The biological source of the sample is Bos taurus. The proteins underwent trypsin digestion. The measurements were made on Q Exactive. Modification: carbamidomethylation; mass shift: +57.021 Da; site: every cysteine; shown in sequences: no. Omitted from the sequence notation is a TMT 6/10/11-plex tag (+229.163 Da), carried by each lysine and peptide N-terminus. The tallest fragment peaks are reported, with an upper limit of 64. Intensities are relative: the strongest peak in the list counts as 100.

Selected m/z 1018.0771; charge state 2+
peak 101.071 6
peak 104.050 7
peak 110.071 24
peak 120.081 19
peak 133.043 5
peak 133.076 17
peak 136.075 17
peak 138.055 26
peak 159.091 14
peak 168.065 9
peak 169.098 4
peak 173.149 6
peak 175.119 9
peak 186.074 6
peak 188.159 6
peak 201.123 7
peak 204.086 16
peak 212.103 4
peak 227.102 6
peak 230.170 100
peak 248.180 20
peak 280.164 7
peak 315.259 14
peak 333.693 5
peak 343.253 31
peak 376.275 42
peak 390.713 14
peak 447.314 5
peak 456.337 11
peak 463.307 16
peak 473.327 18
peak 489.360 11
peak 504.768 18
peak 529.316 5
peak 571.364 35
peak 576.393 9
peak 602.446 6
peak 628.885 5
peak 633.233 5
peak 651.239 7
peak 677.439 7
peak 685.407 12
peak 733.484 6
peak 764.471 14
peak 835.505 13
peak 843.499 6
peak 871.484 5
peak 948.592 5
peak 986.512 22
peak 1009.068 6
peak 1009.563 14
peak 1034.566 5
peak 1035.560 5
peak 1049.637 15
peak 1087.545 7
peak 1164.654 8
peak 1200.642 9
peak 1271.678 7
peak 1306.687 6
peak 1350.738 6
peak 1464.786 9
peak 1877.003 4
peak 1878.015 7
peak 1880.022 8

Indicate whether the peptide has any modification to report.
No reportable modification.

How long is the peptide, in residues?
A total of 14 residues.

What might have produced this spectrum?
LLDNWDTLASTLSK [0.99]

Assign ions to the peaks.
imm. W: 159.091
internal LS: 201.123
tag ion: 230.170
a1: 315.259
b1: 343.253
y1: 376.275
b2: 456.337
y2: 463.307
b3: 571.364
y3: 576.393
y4: 677.439
b4: 685.407
y5: 764.471
y6: 835.505
b5: 871.484
y7: 948.592
b6: 986.512
p-H2O^2+: 1009.068
p-NH3^2+: 1009.563
y8: 1049.637
b8: 1200.642
b9: 1271.678
y10: 1350.738
y11: 1464.786

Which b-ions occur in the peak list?
b1, b2, b3, b4, b5, b6, b8 and b9.

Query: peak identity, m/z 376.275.
m/z 376.275 is assigned as y1, that is, the last residue (K), charge 1+.